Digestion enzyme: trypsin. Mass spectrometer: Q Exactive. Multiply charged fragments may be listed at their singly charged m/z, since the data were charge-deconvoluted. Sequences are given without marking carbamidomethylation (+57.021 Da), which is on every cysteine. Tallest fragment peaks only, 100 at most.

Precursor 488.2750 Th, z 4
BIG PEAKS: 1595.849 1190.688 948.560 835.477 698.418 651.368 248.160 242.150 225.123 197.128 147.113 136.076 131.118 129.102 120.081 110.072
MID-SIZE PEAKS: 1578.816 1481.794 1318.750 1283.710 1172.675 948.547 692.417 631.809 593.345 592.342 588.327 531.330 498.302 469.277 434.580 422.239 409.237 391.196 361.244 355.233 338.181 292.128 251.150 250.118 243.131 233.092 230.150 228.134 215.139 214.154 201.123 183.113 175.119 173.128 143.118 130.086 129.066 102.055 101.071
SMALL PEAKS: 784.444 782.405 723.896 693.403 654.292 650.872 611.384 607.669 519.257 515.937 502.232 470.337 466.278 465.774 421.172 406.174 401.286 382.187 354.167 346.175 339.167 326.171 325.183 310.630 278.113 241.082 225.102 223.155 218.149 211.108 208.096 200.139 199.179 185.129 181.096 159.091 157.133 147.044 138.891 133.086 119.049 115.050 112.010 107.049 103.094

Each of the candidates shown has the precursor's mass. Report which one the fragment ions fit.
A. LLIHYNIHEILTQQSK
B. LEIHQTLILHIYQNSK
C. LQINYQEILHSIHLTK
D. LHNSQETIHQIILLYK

C, which is LQINYQEILHSIHLTK. b and y ions matched in the spectrum: 2 for A, 5 for B, 15 for C and 2 for D.

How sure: very high, 99%
Interpreted peaks: 101.071 = imm Q, 102.055 = imm E, 110.072 = imm H, 129.102 = y1-H2O, 130.086 = y1-NH3, 136.076 = imm Y, 147.113 = y1, 173.128 = int(SI-CO), 183.113 = int(SI-H2O), 197.128 = int(LT-H2O), 200.139 = int(IN-CO), 201.123 = int(SI), 214.154 = a2, 215.139 = int(LT), 223.155 = int(LH-CO), 225.123 = b2-NH3, 228.134 = int(IN), 230.150 = y2-H2O, 242.150 = b2, 243.131 = int(EI), 248.160 = y2, 250.118 = int(NY-CO), 251.150 = int(LH), 278.113 = int(NY), 292.128 = int(YQ), 338.181 = int(LHS), 355.233 = b3, 361.244 = y3, 391.196 = int(INY), 406.174 = int(NYQ), 409.237 = y7-H2O^2, 421.172 = int(YQE), 465.774 = y8-H2O^2, 469.277 = b4, 498.302 = y4, 519.257 = int(QINY), 531.330 = y9^2, 611.384 = y5, 650.872 = y11-H2O^2, 651.368 = y11-NH3^2, 698.418 = y6, 835.477 = y7, 948.560 = y8, 1172.675 = y10-H2O, 1190.688 = y10, 1318.750 = y11, 1578.816 = y13-NH3, 1595.849 = y13